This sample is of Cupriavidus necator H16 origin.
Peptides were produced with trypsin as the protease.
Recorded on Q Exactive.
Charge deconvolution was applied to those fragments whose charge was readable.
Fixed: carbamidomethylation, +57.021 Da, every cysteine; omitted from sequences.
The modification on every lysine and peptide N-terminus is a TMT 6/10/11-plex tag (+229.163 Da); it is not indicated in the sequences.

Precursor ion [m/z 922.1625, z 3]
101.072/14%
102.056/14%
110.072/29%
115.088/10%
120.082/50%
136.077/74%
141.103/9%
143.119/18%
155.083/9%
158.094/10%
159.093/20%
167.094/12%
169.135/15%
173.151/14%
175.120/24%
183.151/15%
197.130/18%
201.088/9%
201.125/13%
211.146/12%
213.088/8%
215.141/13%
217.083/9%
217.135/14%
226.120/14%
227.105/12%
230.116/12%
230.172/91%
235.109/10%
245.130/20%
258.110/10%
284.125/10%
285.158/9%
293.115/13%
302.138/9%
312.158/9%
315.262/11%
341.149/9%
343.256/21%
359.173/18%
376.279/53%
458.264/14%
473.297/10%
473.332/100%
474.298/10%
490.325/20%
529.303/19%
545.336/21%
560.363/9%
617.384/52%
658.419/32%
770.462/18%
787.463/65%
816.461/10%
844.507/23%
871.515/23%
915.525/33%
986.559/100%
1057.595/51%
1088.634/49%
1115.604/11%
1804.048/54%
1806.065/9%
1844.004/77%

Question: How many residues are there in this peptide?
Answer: 22 residues long.

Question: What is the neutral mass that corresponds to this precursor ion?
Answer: It comes to 2763.466 Da, via (m/z − 1.00728) × 3.

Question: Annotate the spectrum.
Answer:
y1	376.279
y2	473.332
y3	560.363
y4	617.384
y6	844.507
y8	1088.634
b2	474.298
b3	545.336
b4	658.419
b5	787.463
b6	915.525
b7	986.559
b8	1057.595
int(EA)	201.088
int(PF-CO)	217.135
int(QP)	226.120
int(EQ-CO)	230.116
int(AY)	235.109
int(PF)	245.130
int(EQ)	258.110
int(NLG)	285.158
int(YE)	293.115
int(PFN)	359.173
imm. Q	101.072
imm. E	102.056
imm. F	120.082
imm. Y	136.077
whole tag	230.172

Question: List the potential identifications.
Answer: MLALEQAAYEAAGQPFNLGSPK, probability 99%

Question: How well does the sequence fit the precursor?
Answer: The calculated m/z comes out at 922.1630, for an error of -0.5 ppm.

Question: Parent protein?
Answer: DNA polymerase I (polA, Q0K851), residues 573 to 594.

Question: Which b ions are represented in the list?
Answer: b2, b3, b4, b5, b6, b7 and b8.

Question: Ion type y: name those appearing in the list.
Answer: y1, y2, y3, y4, y6 and y8.